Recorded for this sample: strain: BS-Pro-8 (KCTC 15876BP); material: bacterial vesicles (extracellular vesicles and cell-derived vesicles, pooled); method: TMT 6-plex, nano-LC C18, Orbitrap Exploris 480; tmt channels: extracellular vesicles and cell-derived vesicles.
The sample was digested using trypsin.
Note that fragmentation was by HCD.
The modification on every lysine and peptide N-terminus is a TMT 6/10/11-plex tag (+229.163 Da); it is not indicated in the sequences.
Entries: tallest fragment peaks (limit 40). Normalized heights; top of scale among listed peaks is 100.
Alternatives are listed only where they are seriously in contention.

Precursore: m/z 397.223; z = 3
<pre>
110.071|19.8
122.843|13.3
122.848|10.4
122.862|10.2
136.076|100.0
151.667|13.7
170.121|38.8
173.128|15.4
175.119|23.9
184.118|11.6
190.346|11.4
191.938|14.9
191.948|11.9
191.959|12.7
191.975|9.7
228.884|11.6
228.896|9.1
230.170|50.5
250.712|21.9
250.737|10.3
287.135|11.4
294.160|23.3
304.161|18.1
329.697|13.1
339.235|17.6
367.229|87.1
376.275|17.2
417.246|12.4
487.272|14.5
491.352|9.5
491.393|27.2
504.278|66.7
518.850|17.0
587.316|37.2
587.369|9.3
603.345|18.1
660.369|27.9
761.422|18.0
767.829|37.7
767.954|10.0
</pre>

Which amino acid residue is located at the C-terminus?
Arginine, symbol R.

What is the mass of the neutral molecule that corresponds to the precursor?
The neutral mass is 1188.647 Da, from (m/z − 1.00728) × 3.

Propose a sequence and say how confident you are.
1. HYGVSIER	99%

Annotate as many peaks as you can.
175.119 (y1); 304.161 (y2); 417.246 (y3); 504.278 (y4); 603.345 (y5); 660.369 (y6); 367.229 (b1); 184.118 (b1(2+)); 587.316 (b3); 294.160 (b3(2+)); 287.135 (y2-NH3); 339.235 (a1); 110.071 (immonium H); 136.076 (immonium Y); 230.170 (intact tag)

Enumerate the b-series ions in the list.
b1 and b3.

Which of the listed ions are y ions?
y1, y2, y3, y4, y5 and y6.

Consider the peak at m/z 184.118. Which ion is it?
At m/z 184.118 the ion is b1(2+), which denotes the first residue (H), charge 2+.